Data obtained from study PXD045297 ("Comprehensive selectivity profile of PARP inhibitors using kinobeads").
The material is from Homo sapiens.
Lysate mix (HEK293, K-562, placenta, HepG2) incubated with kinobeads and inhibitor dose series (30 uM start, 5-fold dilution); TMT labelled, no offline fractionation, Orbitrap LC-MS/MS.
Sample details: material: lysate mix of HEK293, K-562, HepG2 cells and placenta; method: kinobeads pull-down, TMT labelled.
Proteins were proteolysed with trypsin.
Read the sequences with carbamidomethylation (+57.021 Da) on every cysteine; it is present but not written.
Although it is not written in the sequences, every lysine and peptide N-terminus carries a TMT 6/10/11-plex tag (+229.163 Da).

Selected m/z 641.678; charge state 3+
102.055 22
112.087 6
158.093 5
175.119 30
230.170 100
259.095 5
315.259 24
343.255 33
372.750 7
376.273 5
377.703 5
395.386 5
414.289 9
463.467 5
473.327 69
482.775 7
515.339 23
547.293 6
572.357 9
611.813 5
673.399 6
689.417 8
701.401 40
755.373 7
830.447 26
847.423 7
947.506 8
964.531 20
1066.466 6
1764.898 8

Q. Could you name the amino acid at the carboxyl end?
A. Arginine, R.

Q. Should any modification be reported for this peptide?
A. No, none.

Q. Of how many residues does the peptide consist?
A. 15 residues long.

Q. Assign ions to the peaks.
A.
ion	m/z
y1 +R	175.119
y8	964.531
y8++	482.775
y9++ +E	547.293
y10++ +E	611.813
y13++ +TGE	755.373
b1 +L	343.255
b2 +A	414.289
b3 +T	515.339
b4 +G	572.357
b5 +E	701.401
b6 +E	830.447
y1-NH3	158.093
y4-NH3	689.417
y8-NH3	947.506
a1	315.259
immonium E	102.055
immonium R-NH3	112.087
cleaved tag	230.170

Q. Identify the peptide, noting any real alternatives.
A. LATGEEEGGGSSSKR
ID confidence: near certain

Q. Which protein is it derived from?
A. Tyrosine-protein kinase ABL1 (ABL1, P00519), residues 698 to 712.